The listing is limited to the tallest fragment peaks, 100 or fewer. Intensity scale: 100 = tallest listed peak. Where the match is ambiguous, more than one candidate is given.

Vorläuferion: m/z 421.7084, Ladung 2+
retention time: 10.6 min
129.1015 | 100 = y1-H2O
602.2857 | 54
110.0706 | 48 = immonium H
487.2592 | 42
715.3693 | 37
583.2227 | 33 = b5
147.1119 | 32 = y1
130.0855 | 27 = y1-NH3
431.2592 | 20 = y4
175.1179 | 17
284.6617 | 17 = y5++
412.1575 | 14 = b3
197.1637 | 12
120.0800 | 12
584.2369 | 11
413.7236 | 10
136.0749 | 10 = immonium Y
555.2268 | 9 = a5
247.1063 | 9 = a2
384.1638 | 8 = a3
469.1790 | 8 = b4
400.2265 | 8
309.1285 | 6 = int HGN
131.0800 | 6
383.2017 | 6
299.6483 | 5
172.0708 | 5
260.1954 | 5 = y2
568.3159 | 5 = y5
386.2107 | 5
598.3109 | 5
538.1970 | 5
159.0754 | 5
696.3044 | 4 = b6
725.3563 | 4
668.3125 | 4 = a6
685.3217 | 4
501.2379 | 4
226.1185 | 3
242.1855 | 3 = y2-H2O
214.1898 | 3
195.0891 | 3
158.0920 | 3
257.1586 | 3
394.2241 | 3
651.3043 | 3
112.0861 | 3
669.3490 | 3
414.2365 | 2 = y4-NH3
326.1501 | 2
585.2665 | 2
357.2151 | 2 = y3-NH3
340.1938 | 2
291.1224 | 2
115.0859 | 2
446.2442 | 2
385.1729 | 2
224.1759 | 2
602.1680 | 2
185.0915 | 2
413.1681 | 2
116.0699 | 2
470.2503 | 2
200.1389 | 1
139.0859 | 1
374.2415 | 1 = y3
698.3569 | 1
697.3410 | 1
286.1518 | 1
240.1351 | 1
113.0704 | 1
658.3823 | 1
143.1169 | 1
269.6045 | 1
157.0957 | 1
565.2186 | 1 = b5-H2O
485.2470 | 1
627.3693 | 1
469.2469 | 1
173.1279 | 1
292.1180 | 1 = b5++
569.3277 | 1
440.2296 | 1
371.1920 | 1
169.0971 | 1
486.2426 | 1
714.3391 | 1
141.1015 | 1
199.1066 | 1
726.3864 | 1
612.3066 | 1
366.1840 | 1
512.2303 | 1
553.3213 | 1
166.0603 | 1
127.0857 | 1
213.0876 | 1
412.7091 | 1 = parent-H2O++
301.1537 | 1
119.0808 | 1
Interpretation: (pyro)-EYHGNIK
Match probability: 65%
Next best: none in contention
Observed mass: 841.402 Da

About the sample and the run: Protease used: trypsin. Note that the data were acquired on Orbitrap Exploris 480 with HCD fragmentation.